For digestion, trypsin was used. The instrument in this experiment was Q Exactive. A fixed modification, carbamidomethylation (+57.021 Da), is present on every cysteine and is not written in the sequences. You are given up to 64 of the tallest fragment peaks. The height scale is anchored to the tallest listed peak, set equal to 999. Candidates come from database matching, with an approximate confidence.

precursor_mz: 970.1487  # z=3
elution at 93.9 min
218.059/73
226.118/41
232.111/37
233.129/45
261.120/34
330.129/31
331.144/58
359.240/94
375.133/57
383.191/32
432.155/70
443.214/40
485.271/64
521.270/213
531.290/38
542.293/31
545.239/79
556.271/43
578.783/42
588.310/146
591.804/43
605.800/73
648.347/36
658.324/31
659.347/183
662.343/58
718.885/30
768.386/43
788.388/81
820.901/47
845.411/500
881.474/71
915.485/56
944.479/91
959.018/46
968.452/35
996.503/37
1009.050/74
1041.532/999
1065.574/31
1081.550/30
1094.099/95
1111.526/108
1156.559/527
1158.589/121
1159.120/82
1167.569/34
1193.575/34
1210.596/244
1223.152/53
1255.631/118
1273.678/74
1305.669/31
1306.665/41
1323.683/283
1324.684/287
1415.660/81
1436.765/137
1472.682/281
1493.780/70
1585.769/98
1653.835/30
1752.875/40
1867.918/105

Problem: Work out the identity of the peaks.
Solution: 359.240 y3; 531.290 y5; 588.310 y6; 659.347 y7; 788.388 y8; 845.411 y9; 944.479 y10; 1041.532 y11; 521.270 y11(2+); 1156.559 y12; 578.783 y12(2+); 1255.631 y13; 1415.660 y14; 1472.682 y15; 1585.769 y16; 485.271 b4; 542.293 b5; 768.386 b7; 881.474 b8; 996.503 b9; 1111.526 b10; 556.271 b10(2+); 1210.596 b11; 605.800 b11(2+); 1323.683 b12; 662.343 b12(2+); 1436.765 b13; 718.885 b13(2+); 1493.780 b14; 1752.875 b16; 1867.918 b17; 226.118 b2-NH3; 1193.575 b11-NH3; 1305.669 b12-H2O; 1306.665 b12-NH3; 218.059 int GC; 330.129 int DDV; 331.144 int LGC; 375.133 int CVD; 383.191 int PVGE; 432.155 int GCVD; 443.214 int IDDV; 1324.684 b12+i

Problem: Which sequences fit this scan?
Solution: NKLEGPEIDDVILGCVDPVGEAGGDIAR
Probability correct: 0.99

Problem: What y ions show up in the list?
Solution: y3, y5, y6, y7, y8, y9, y10, y11, y12, y13, y14, y15 and y16.

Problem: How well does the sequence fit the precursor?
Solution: Calculation gives m/z 970.1501, hence an error of -1.4 ppm.

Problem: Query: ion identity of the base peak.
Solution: For m/z 1041.532, the assignment is y11: the last 11 residues (PVGEAGGDIAR), charge 1+.

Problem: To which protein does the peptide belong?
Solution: Acetyl-CoA C-acetyltransferase (F7D13_13290, A0ABX6EJQ7, Methylocystis rosea), residues 43 to 70 (shared; other genes: 1).